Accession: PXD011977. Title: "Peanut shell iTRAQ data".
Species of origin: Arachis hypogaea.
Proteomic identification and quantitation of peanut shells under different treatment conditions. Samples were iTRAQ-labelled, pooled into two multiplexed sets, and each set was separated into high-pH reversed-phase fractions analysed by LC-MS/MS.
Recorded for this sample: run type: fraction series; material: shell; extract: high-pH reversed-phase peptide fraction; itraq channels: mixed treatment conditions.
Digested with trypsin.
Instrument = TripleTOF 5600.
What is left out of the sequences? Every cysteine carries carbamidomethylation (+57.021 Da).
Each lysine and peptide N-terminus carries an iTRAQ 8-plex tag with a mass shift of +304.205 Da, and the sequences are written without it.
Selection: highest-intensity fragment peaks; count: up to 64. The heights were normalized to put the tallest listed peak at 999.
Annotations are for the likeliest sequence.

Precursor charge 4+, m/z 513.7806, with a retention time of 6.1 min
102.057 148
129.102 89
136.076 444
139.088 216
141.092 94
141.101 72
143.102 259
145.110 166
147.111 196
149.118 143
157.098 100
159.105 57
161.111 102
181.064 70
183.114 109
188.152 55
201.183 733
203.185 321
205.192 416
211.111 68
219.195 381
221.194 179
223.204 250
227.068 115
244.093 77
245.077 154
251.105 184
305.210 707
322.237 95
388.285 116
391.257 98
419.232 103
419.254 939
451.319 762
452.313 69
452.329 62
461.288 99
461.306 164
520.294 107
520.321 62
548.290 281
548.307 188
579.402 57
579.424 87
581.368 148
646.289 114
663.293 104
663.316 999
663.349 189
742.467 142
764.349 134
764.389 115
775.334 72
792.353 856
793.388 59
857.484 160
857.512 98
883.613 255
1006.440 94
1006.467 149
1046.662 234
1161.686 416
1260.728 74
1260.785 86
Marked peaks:
451.319  y1 +K
883.613  y2 +K
1046.662  y3 +Y
1161.686  y4 +D
581.368  y4^2+
1260.785  y5 +V
419.254  b1 +N
548.307  b2 +E
663.316  b3 +D
792.353  b4 +E
1006.467  b6 +VD
646.289  b3-17
775.334  b4-17
391.257  a1
520.294  a2
227.068  internal ED-18
245.077  internal ED
136.076  imm. Y
305.210  cleaved tag
Peptide matches: {"NEDEVDYKK": 0.99}
Modifications: only the fixed ones | Theoretical neutral mass: 2051.1303 Da | Precursor error: -18.0 ppm | Precursor neutral mass: 2051.093 Da | Order not fixed by the main ion series: none